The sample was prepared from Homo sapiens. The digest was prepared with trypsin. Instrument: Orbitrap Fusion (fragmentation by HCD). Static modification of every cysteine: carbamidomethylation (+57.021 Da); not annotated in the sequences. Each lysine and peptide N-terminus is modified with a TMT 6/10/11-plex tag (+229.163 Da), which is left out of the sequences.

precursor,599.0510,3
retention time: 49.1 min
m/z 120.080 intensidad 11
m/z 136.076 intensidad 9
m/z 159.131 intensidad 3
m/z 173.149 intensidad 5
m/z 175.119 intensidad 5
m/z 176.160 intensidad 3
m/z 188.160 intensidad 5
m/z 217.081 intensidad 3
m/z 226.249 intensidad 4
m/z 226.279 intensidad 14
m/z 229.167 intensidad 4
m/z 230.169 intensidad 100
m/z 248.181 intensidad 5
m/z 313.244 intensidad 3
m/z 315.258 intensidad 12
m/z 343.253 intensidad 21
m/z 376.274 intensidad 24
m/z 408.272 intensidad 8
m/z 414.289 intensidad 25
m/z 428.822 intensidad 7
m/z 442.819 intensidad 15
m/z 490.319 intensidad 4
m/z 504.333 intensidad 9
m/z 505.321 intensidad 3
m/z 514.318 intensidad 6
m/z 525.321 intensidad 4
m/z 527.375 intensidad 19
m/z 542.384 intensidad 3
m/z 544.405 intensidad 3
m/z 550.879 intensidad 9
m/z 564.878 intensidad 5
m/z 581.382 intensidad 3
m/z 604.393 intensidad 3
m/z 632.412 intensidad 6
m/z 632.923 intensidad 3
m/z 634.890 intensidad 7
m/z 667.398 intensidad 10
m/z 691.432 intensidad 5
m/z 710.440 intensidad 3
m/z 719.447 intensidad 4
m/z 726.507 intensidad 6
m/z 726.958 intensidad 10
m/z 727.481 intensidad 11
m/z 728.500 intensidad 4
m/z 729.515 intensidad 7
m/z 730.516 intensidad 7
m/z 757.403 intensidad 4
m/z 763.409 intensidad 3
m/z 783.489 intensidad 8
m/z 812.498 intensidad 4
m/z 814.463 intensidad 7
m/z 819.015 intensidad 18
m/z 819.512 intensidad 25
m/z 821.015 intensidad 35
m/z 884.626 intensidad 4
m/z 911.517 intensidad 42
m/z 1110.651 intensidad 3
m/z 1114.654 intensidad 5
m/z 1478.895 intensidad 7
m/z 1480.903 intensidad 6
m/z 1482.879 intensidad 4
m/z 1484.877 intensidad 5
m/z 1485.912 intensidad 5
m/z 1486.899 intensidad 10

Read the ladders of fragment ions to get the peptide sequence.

The neutral mass is 1794.131 Da for the 3+ precursor at m/z 599.0510.

The y ladder begins at 19.018 (water plus a proton) and is read from the C-terminus:
y1 376.274: +357.256 = K(+229.16)
y2 504.333: +128.059 = Q
y3 667.398: +163.065 = Y
y4 814.463: +147.065 = F
y5 911.517: +97.054 = P
Step from the final y ion to the whole peptide (MH+): 883.62 = a stretch of undetermined residues

b series, read from the N-terminus, beginning at a proton (1.007):
b1 343.253: +342.246 = L/I with the terminal +229.16
b2 414.289: +71.036 = A
b3 527.375: +113.086 = L/I
b4 884.626: +357.251 = K(+229.16)

The matched sequence, LAIKPFYQK, has a theoretical mass of 1794.138 Da. Caveat: nothing in these steps tells L from I.

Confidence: 0.99
Explained peaks:
m/z 120.08: Imm-F
m/z 136.08: Imm-Y
m/z 230.17: cleaved tag
m/z 315.26: a1
m/z 343.25: b1
m/z 376.27: y1
m/z 414.29: b2
m/z 442.82: b4++
m/z 504.33: y2
m/z 527.38: b3
m/z 542.38: int. AIK
m/z 564.88: b6++
m/z 634.89: y6++
m/z 667.40: y3
m/z 691.43: y7++
m/z 710.44: b8++
m/z 814.46: y4
m/z 884.63: b4
m/z 911.52: y5